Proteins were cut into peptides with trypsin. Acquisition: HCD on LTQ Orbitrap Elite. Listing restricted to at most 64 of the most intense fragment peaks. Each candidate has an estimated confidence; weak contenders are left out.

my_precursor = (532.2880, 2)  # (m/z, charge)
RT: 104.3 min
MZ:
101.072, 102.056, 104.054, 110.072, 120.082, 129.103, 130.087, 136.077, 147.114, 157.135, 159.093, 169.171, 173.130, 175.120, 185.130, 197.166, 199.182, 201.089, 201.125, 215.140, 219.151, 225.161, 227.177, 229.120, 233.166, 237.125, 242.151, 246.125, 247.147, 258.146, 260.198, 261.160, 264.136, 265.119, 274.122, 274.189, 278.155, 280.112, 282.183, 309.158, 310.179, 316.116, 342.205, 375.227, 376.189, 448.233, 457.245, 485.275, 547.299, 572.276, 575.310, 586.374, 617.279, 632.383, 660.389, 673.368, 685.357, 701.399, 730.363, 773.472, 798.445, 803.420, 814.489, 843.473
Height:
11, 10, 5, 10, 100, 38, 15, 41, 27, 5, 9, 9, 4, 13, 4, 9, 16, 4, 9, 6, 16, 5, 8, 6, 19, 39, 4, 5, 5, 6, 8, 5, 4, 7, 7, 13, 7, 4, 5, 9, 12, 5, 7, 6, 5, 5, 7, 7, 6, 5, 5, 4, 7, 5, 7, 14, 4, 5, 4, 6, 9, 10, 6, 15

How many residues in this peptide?
9 residues long.

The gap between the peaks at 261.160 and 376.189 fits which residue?
The residue mass of aspartate (D) is 115.027, which matches the gap of 115.029.

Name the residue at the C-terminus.
It is lysine (K).

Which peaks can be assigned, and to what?
y(1) at 147.114 | y(2) at 260.198 | y(3) at 375.227 | y(5) at 575.310 | y(7) at 803.420 | b(2) at 261.160 | b(3) at 376.189 | y(1)-H2O at 129.103 | y(1)-NH3 at 130.087 | a(2) at 233.166 | internal-AED at 316.116 | internal-LDI at 342.205 | imm(E) at 102.056 | imm(F) at 120.082

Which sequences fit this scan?
FLDIAEDLK - confident
Probably co-isolated: TYLIDFYK (2+), giving b(2) at 265.119 | y(2) at 310.179 | y(3) at 457.245 | y(4) at 572.276 | y(5) at 685.357 | y(6) at 798.445